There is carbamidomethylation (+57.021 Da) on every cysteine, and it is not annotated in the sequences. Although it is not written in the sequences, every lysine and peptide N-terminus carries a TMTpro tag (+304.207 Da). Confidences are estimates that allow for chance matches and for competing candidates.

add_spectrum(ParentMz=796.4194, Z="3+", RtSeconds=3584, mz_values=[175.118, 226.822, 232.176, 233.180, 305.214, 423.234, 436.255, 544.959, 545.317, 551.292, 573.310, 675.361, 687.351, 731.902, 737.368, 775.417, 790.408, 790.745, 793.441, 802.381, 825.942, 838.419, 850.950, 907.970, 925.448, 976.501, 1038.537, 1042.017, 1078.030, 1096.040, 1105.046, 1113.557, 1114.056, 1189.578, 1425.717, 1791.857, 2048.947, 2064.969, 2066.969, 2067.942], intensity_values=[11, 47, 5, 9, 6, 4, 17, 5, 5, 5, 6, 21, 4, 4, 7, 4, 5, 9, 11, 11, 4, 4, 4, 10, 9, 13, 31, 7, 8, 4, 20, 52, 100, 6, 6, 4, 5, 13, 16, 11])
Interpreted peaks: [(175.118, "y1"), (305.214, "intact tag"), (423.234, "y3"), (436.255, "b1"), (545.317, "a2"), (551.292, "y4"), (573.310, "b2"), (675.361, "b6++"), (687.351, "b3"), (731.902, "b7++"), (737.368, "y5"), (775.417, "b8++"), (790.408, "prec-H2O+++"), (790.745, "prec-NH3+++"), (793.441, "y10++"), (802.381, "b4"), (825.942, "b9++"), (838.419, "y6"), (850.950, "y11++"), (907.970, "y12++"), (925.448, "y7"), (976.501, "y13++"), (1038.537, "y8")]
Best candidate: MHNDKDLSTWQTFR
How sure: 99%
Modifications: only the fixed ones
Calculated monoisotopic mass: 2386.2349 Da
Mass error: +0.6 ppm
Intensity explained: 39%
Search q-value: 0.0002
Observed mass: 2386.236 Da
Order not shown by the fragments: K5-D6, T12-F13

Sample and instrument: The protein sample was treated with trypsin for digestion. The peptides were measured on Orbitrap Fusion Lumos.